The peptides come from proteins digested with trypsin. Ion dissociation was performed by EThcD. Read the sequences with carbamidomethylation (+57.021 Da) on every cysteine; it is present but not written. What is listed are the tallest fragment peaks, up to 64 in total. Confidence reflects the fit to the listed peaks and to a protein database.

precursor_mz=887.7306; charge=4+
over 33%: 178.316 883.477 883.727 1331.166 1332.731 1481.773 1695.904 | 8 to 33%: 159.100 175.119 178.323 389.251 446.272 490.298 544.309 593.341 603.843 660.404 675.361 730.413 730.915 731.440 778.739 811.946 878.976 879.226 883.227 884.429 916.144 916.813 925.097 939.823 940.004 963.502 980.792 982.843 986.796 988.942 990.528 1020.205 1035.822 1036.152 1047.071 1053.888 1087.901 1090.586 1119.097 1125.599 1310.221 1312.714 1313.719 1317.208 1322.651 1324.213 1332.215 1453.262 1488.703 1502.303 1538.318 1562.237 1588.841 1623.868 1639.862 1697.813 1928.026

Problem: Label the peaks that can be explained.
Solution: 175.12: y1 +R | 389.25: y3 +TL | 490.30: y4 +T | 660.40: y6 +GL | 731.44: y7 +A | 159.10: z1 +R | 1312.71: z13 | 1623.87: z32(2+) | 778.74: b22(3+) | 916.14: b26(3+) | 939.82: b27(3+) +A | 963.50: b28(3+) +A | 1020.21: b30(3+) +GL | 1053.89: b31(3+) +T | 675.36: c5 | 603.84: c10(2+) | 730.41: c13(2+) +GPV | 811.95: c14(2+) +Y | 940.00: c17(2+) +QAG | 990.53: c18(2+) +T | 1047.07: c19(2+) +L | 1090.59: c20(2+) +S | 1119.10: c21(2+) +G | 1453.26: c28(2+) | 1481.77: c29(2+) +G | 1538.32: c30(2+) +L | 1588.84: c31(2+) +T | 1695.90: c33(2+) +TL | 1313.72: z13+H | 1928.03: z20+H | 883.23: parent-H2O(4+) | 883.48: parent-NH3(4+) | 730.92: c13(2+)+i | 883.73: parent-NH3(4+)+i

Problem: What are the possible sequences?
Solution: REIMQHIAPLGPVYQAGTLSGNPLAMAAGLTTLR (confident, 99%)

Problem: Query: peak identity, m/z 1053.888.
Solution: Identity of m/z 1053.888: b31(3+) - the first 31 residues (REIMQHIAPLGPVYQAGTLSGNPLAMAAGLT), charge 3+.

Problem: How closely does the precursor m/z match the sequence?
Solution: By calculation the m/z is 887.7274, which means an error of +3.7 ppm.

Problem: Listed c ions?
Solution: c5, c10, c13, c14, c17, c18, c19, c20, c21, c28, c29, c30, c31 and c33.

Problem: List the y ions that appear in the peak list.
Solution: y1, y3, y4, y6 and y7.